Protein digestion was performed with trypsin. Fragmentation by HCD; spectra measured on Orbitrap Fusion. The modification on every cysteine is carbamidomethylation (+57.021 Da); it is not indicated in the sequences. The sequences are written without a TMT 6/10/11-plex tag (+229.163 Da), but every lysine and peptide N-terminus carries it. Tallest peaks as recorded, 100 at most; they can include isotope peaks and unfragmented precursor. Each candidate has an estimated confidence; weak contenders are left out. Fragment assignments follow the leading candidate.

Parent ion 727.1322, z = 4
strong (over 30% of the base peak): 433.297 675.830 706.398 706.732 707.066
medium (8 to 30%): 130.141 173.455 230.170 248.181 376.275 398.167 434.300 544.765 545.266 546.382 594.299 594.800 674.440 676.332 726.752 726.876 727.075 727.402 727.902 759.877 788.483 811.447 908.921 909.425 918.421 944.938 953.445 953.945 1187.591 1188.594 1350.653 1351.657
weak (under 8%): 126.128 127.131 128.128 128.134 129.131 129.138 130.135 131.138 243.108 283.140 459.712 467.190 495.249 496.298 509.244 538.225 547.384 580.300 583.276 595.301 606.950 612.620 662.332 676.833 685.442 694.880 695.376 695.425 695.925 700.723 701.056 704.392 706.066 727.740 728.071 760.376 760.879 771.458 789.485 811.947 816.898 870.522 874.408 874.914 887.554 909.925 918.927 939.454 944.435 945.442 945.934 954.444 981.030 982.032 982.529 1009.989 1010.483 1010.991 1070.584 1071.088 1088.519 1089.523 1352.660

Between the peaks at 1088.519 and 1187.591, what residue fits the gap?
The residue matching the gap of 99.072 is valine (V), residue mass 99.068.

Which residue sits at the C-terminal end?
Lysine, written K.

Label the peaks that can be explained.
376.275: y1, 433.297: y2, 546.382: y3, 674.440: y4, 788.483: y5, 887.554: y6, 918.421: b6, 459.712: b6 2+, 509.244: b7 2+, 1088.519: b8, 544.765: b8 2+, 1187.591: b9, 594.299: b9 2+, 1350.653: b10, 675.830: b10 2+, 759.877: b12 2+, 816.898: b13 2+, 874.408: b14 2+, 953.445: b16 2+, 1009.989: b17 2+, 771.458: y5-NH3, 870.522: y6-NH3, 908.921: b15-H2O 2+, 944.435: b16-H2O 2+, 944.938: b16-NH3 2+, 243.108: int(NQ), 283.140: int(PAN), 398.167: int(PAND), 230.170: whole tag, 126.128: reporter, 127.131: reporter, 128.128: reporter, 128.134: reporter, 129.131: reporter, 129.138: reporter, 130.135: reporter, 130.141: reporter, 131.138: reporter, 434.300: y2 iso1, 545.266: b8 2+ iso1, 547.384: y3 iso1, 594.800: b9 2+ iso1, 595.301: b9 2+ iso2, 676.332: b10 2+ iso1, 676.833: b10 2+ iso2, 760.376: b12 2+ iso1, 760.879: b12 2+ iso2, 789.485: y5 iso1, 874.914: b14 2+ iso1, 909.425: b15-H2O 2+ iso1, 909.925: b15-H2O 2+ iso2, 945.442: b16-NH3 2+ iso1, 953.945: b16 2+ iso1, 954.444: b16 2+ iso2, 1010.483: b17 2+ iso1, 1010.991: b17 2+ iso2, 1089.523: b8 iso1, 1188.594: b9 iso1, 1351.657: b10 iso1, 1352.660: b10 iso2

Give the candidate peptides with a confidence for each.
YESGDHVAVYPANDSALVNQLGK (99%)